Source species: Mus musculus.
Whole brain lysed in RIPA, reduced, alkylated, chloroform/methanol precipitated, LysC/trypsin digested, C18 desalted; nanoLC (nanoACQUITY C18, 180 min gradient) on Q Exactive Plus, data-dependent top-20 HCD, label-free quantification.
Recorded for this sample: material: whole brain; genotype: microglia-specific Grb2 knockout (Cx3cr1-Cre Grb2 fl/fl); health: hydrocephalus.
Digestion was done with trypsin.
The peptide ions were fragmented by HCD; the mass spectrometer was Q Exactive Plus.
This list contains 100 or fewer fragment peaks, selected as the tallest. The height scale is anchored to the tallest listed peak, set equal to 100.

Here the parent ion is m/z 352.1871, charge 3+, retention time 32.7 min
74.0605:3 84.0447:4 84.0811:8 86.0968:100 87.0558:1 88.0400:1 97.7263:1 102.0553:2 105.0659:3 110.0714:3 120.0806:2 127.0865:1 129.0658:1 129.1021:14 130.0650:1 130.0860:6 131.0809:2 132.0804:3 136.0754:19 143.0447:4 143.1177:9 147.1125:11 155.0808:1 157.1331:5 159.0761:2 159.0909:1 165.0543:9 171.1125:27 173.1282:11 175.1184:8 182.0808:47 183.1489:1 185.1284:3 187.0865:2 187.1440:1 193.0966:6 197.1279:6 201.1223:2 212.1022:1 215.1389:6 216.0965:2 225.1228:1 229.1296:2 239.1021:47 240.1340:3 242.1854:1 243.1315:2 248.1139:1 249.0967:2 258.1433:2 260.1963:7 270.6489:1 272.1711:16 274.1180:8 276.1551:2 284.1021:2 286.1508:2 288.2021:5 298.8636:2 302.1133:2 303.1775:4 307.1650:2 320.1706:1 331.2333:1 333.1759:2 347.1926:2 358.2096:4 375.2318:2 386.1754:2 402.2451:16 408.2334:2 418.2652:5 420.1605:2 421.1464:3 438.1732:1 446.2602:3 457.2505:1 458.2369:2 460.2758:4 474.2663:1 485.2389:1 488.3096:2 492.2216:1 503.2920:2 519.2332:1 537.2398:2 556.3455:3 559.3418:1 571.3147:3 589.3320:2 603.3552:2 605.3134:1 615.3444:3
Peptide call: unassigned
Measured neutral mass: 1053.539 Da